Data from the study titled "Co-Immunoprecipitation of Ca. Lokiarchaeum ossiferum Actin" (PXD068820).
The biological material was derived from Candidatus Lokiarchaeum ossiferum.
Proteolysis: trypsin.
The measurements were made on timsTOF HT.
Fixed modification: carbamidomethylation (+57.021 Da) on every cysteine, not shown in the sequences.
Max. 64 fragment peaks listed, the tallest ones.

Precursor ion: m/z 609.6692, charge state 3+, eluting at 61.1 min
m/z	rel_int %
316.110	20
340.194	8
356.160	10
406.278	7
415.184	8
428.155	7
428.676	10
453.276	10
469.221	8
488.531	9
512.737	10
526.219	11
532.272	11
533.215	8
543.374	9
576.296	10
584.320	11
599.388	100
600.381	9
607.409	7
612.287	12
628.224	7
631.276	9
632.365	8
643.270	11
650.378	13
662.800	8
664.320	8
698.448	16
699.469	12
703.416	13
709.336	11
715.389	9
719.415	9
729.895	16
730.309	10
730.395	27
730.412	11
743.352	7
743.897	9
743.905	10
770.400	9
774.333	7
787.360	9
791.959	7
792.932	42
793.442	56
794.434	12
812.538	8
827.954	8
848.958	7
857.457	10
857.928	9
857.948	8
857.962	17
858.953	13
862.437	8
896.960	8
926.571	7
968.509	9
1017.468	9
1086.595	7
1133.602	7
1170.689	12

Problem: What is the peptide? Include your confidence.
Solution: LEVGEEIMDLVGPLGKK
Confidence: 0.99
Also possible: none

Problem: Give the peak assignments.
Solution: y6 599.388, y7 +V 698.448, y8^2 +L 406.278, y9 +D 926.571, y11 +IM 1170.689, y12^2 +E 650.378, y15^2 +VGE 792.932, y16^2 +E 857.457, b7 770.400, y16-NH3^2 848.958, EVGE internal 415.184, y16^2+i 857.962